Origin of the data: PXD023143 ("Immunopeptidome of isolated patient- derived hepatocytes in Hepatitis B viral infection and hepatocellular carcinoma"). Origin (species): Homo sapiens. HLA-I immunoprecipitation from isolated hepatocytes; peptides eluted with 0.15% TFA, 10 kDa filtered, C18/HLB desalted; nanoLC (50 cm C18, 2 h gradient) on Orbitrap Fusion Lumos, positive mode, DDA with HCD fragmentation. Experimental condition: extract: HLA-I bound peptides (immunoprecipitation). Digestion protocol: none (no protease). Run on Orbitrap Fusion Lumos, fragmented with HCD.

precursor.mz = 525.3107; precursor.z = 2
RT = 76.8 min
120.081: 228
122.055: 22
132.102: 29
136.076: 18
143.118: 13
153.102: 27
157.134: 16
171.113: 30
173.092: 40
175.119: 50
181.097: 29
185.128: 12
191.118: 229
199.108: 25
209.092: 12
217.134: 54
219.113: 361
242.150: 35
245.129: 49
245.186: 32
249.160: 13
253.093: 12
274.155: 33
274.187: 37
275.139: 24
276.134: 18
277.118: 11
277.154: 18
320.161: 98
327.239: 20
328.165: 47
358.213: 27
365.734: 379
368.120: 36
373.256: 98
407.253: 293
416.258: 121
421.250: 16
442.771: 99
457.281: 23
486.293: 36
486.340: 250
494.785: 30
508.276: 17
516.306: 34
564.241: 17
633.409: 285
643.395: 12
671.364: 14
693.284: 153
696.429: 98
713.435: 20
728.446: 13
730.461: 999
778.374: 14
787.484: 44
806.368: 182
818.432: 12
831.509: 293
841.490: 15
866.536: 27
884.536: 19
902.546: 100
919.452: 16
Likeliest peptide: FATPFLVVR (prob. 99%)
PTMs: none; Chemical formula: C52H80N12O11; Calculated monoisotopic mass: 1048.6070 Da; Error: -0.1 ppm; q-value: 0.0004; Measured neutral mass: 1048.607 Da
Ion assignments: y1 175.119, y2 274.187, y3 373.256, y4 486.340, y5 633.409, y6 730.461, y6(2+) 365.734, y7 831.509, y7(2+) 416.258, y8 902.546, b2 219.113, b3 320.161, y6-17 713.435, y7-18(2+) 407.253, y8-18 884.536, y8-18(2+) 442.771, a2 191.118, prec-18(2+) 516.306, internal-TP-28 171.113, internal-AT 173.092, internal-TP-18 181.097, internal-TP 199.108, internal-PF-28 217.134, internal-PF 245.129, internal-PFL 358.213, internal-PFLV 457.281, Imm-F 120.081